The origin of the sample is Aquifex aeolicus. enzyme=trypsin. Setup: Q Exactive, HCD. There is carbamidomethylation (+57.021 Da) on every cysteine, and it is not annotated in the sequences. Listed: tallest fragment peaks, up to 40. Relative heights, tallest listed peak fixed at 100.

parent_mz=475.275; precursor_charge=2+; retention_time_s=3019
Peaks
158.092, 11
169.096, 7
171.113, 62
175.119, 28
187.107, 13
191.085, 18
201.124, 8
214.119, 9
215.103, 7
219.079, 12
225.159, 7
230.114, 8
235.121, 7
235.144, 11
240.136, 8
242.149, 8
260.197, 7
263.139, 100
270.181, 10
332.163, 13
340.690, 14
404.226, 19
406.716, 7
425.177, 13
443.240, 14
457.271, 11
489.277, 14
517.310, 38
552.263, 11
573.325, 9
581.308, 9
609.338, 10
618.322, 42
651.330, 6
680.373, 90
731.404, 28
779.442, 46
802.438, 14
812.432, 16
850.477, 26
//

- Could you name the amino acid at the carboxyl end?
  The residue is arginine (R).

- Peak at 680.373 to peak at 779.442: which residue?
  The difference is 99.069, which corresponds to valine (V), residue mass 99.068.

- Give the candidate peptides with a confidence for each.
  VAVYITQR 0.99

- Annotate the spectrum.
  internal VY at 263.139; y5 at 680.373; b2 at 171.113; y6 at 779.442; y4 at 517.310; y1 at 175.119; y7 at 850.477; y3 at 404.226; y5(2+) at 340.690; internal VY-CO at 235.144; y1-NH3 at 158.092; b3 at 270.181; internal TQ at 230.114

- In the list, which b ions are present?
  b2 and b3.

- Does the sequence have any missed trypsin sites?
  No site was missed.

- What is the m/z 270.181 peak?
  Ion b3 is the peak at m/z 270.181: the first 3 residues (VAV), charge 1+.

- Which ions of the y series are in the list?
  y1, y3, y4, y5, y6 and y7.